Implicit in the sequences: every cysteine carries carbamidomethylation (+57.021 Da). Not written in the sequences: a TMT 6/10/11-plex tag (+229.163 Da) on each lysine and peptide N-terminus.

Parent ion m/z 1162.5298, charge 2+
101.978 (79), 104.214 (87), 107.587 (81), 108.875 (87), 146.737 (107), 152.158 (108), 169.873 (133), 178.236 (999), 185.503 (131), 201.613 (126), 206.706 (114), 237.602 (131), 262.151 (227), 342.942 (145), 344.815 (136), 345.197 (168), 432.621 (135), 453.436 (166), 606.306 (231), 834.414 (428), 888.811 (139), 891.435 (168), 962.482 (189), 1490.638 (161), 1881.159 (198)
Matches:
1. DFNLDGAPYGYTPFCDSR	90%
Modifications: only the fixed ones | Mass error: +1.4 ppm | Intensity explained: 34% | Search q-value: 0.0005 | Protein: UDP-glucose glycoprotein glucosyltransferase 1 (UGGT1, A0ABI7YAP5) | Protein's organism: Felis catus
Fragment matches: y_2 at 262.15; y_13 at 1490.64; b_1 at 345.20; b_3 at 606.31; b_5 at 834.41; b_6 at 891.44; b_7 at 962.48

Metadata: Sample source (organism): Felis catus. The sample: material: kidney cortex. For digestion, trypsin was used. MS/MS acquired on Orbitrap Fusion Lumos.